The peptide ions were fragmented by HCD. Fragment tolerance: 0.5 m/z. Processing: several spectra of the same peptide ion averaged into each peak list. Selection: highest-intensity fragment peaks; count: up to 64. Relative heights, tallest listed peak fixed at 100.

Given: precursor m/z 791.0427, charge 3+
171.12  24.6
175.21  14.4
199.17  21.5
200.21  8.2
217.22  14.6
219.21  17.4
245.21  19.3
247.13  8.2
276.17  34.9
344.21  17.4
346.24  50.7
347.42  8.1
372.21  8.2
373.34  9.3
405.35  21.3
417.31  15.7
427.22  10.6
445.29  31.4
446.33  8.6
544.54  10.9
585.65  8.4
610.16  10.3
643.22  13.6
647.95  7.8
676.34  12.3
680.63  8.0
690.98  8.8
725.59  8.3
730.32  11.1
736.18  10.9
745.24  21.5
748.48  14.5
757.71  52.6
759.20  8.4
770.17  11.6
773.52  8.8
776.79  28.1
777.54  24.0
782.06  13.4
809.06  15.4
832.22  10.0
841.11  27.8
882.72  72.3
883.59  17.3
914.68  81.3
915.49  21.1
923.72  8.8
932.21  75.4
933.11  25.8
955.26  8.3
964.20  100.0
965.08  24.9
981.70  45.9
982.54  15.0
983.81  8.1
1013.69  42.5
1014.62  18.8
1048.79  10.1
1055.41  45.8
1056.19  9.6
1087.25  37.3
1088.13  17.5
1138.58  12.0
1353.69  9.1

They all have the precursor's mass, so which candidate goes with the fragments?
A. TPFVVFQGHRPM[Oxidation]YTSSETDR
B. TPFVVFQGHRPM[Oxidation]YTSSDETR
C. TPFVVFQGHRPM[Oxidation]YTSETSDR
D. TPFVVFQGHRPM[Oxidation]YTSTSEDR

TPFVVFQGHRPM[Oxidation]YTSSDETR, candidate B. b and y ions matched to peaks: 16 for A, 19 for B, 16 for C and 17 for D.

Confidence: 0.98
Peak labels:
a2+ 171.12
y1+ 175.21
b2+ 199.17
y2+ 276.17
b3+ 346.24
y3+ 405.35
b4-H2O+ 427.22
b4+ 445.29
b4+ iso1 446.33
b10++ 585.65
y15+++ 610.16
y16+++ 643.22
y6-H2O+ or y17+++ 676.34
y12++ 748.48
y19+++ 757.71
y13++ 776.79
y14++ 841.11
b15++ 882.72
y15++ 914.68
y16++ 964.20
y17++ 1013.69
b18++ 1048.79
y18++ 1087.25